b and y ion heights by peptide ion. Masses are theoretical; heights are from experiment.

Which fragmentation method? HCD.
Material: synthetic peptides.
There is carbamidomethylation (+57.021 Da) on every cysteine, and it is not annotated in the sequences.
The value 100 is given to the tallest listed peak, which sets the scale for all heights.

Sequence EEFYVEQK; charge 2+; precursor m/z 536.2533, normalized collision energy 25
mz 147.11 abund 12 = y1
mz 259.09 abund 100 = b2
mz 275.17 abund 4 = y2
mz 404.21 abund 10 = y3
mz 407.21 abund 8 = y6 2+
mz 503.28 abund 19 = y4
mz 666.35 abund 16 = y5
mz 813.41 abund 10 = y6

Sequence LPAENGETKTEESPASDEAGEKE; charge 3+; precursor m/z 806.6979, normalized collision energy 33
mz 148.06 abund 11 = y1
mz 203.10 abund 10 = y3 2+
mz 211.14 abund 38 = b2
mz 276.16 abund 68 = y2
mz 282.18 abund 16 = b3
mz 405.20 abund 10 = y3
mz 411.22 abund 14 = b4
mz 462.22 abund 31 = y4
mz 516.73 abund 38 = y10 2+
mz 525.27 abund 8 = b5
mz 533.26 abund 33 = y5
mz 582.29 abund 4 = b6
mz 662.30 abund 24 = y6
mz 693.82 abund 7 = b13 2+
mz 711.33 abund 12 = b7
mz 777.33 abund 21 = y7
mz 803.86 abund 4 = y15 2+
mz 812.38 abund 10 = b8
mz 854.38 abund 8 = y16 2+
mz 864.36 abund 45 = y8
mz 878.90 abund 5 = b17 2+
mz 935.40 abund 30 = y9
mz 940.47 abund 7 = b9
mz 947.41 abund 6 = y18 2+
mz 1004.43 abund 14 = y19 2+
mz 1032.45 abund 100 = y10
mz 1068.96 abund 12 = y20 2+
mz 1104.47 abund 20 = y21 2+
mz 1119.48 abund 39 = y11
mz 1153.00 abund 11 = y22 2+
mz 1248.52 abund 17 = y12
mz 1377.57 abund 11 = y13
mz 1386.64 abund 4 = b13
mz 1478.61 abund 14 = y14

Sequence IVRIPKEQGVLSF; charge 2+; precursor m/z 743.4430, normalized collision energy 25
mz 166.09 abund 5 = y1
mz 213.16 abund 10 = b2
mz 253.12 abund 13 = y2
mz 366.20 abund 10 = y3
mz 369.26 abund 20 = b3
mz 482.34 abund 42 = b4
mz 482.80 abund 4 = b8 2+
mz 511.31 abund 6 = b9 2+
mz 522.29 abund 3 = y5
mz 560.85 abund 40 = b10 2+
mz 579.40 abund 5 = b5
mz 617.39 abund 100 = b11 2+
mz 637.37 abund 6 = y11 2+
mz 650.35 abund 7 = y6
mz 660.90 abund 60 = b12 2+
mz 686.90 abund 4 = y12 2+
mz 707.49 abund 15 = b6
mz 779.39 abund 3 = y7
mz 836.54 abund 13 = b7
mz 907.49 abund 1 = y8
mz 964.59 abund 10 = b8
mz 1004.54 abund 11 = y9
mz 1021.62 abund 9 = b9
mz 1117.63 abund 4 = y10
mz 1120.68 abund 15 = b10
mz 1233.77 abund 2 = b11
mz 1273.73 abund 2 = y11

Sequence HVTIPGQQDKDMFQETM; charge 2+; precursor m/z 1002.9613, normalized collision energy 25
mz 237.13 abund 97 = b2
mz 338.18 abund 36 = b3
mz 451.27 abund 100 = b4
mz 508.21 abund 12 = y4
mz 813.39 abund 17 = b14 2+
mz 877.91 abund 41 = b15 2+
mz 928.44 abund 36 = b16 2+
mz 976.48 abund 12 = b9
mz 1029.44 abund 11 = y8
mz 1554.66 abund 68 = y13
mz 1667.74 abund 11 = y14
mz 1768.79 abund 8 = y15

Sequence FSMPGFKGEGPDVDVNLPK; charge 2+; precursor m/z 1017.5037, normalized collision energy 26
mz 235.11 abund 2 = b2
mz 244.17 abund 48 = y2
mz 357.25 abund 6 = y3
mz 366.15 abund 2 = b3
mz 471.29 abund 8 = y4
mz 570.36 abund 19 = y5
mz 667.29 abund 7 = b6
mz 684.36 abund 2 = y13 2+
mz 685.39 abund 3 = y6
mz 732.83 abund 5 = b14 2+
mz 757.90 abund 2 = y14 2+
mz 784.46 abund 9 = y7
mz 795.39 abund 6 = b7
mz 834.93 abund 100 = y16 2+
mz 839.38 abund 9 = b16 2+
mz 852.41 abund 3 = b8
mz 895.92 abund 15 = b17 2+
mz 900.45 abund 23 = y17 2+
mz 943.97 abund 3 = y18 2+
mz 944.45 abund 5 = b18 2+
mz 981.45 abund 12 = b9
mz 1038.47 abund 2 = b10
mz 1053.56 abund 11 = y10
mz 1239.62 abund 24 = y12
mz 1250.55 abund 6 = b12
mz 1367.72 abund 8 = y13
mz 1464.65 abund 9 = b14
mz 1668.86 abund 2 = y16
mz 1790.84 abund 7 = b17